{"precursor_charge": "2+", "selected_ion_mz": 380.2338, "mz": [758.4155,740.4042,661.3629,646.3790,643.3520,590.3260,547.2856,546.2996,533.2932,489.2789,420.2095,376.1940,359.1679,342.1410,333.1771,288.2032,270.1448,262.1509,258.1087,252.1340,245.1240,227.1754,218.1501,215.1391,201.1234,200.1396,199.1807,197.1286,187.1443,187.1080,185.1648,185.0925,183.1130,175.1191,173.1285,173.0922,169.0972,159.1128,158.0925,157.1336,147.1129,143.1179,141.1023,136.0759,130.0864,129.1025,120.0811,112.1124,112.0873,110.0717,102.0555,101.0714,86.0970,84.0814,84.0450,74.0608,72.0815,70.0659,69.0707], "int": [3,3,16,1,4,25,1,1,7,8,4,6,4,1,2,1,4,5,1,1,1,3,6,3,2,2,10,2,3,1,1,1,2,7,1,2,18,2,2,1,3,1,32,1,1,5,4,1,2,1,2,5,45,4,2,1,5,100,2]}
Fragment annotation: Imm-K-NH3 = 84.0814, Imm-L/I = 86.0970, y1-H2O = 129.1025, y1-NH3 = 130.0864, y1 = 147.1129, a2 = 199.1807, y2-H2O = 200.1396, y2-NH3 = 201.1234, y2 = 218.1501, b2 = 227.1754, y3 = 333.1771, y4 = 420.2095, y5 = 533.2932, y6 = 646.3790
Possible sequences:
1) ILISDAK (prob. 95%)
Modifications: none | Mass error: -1.0 ppm | Explained intensity: 25% | Cleavages seen: 6 of 6 | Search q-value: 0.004 | Neutral mass: 758.453 Da | Order not fixed by the main ion series: none

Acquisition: Species listed for the study: Homo sapiens and Mus musculus. The sample: strain: C2 myotubes; material: myotube lysate pull-down eluate (gel band). Proteins were proteolysed with trypsin. Recorded on Q Exactive. Multiply charged fragments may be listed at their singly charged m/z, since the data were charge-deconvoluted.